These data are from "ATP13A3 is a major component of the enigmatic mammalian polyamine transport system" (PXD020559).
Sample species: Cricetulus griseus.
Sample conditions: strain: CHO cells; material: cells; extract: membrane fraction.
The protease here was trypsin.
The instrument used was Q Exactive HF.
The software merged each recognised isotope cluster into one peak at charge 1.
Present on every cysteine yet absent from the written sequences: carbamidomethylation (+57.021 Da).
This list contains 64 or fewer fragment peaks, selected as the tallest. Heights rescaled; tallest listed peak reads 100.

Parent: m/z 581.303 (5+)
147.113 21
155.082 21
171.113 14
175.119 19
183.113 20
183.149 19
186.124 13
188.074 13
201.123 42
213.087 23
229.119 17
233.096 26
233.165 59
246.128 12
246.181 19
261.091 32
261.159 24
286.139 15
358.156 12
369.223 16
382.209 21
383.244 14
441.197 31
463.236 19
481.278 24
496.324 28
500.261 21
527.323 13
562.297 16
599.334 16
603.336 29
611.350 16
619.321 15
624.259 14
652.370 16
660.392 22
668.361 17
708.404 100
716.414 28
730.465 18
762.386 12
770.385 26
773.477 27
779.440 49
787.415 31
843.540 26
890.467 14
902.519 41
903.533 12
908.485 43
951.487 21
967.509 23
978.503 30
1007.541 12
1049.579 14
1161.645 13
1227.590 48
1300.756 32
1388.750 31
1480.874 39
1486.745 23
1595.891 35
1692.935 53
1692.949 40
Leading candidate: MEGEIKVPDLDISSPGINVEAPDIHVK
Conf.: secure
Modifications: none
Share of listed intensity explained: 34%
Order not fixed by the main ion series: M1-E2, G3-D11, I12-S14, P15-N18
Identified fragments:
147.11  y1
233.10  a2
246.18  y2
261.09  b2
382.21  int PGIN
383.24  y3
441.20  int PDLD
481.28  int PGINV
496.32  y4
562.30  int PDIHV
611.35  y5
708.40  y6
779.44  y7
890.47  y8-H2O
908.49  y8
1007.54  y9
1227.59  b11
1388.75  y13